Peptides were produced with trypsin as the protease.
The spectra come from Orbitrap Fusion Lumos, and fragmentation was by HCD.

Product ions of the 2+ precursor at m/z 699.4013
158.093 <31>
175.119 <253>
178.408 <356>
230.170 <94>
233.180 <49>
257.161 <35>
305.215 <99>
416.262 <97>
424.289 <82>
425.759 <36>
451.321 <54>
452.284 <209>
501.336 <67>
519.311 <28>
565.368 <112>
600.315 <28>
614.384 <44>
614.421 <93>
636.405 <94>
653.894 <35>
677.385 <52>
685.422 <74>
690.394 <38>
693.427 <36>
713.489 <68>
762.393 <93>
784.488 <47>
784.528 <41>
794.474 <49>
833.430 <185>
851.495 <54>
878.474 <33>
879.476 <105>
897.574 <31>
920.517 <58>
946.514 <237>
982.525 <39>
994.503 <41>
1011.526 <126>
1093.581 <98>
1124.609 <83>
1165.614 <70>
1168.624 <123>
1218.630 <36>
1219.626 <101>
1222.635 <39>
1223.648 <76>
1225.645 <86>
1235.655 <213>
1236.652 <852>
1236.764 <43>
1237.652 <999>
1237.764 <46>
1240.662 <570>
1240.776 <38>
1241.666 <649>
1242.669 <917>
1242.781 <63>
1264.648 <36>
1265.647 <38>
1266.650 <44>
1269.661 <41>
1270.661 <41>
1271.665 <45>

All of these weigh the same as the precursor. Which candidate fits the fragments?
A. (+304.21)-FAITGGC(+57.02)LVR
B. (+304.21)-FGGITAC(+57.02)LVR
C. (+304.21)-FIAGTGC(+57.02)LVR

Pick C, (+304.21)-FIAGTGC(+57.02)LVR.

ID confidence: 0.99
Annotation: 175.12: y1, 762.39: y7, 833.43: y8, 946.51: y9, 452.28: b1, 565.37: b2, 636.41: b3, 693.43: b4, 794.47: b5, 851.50: b6, 1011.53: b7, 1124.61: b8, 158.09: y1-NH3, 257.16: y2-NH3, 424.29: a1, 690.39: prec-H2O++, 305.22: cleaved tag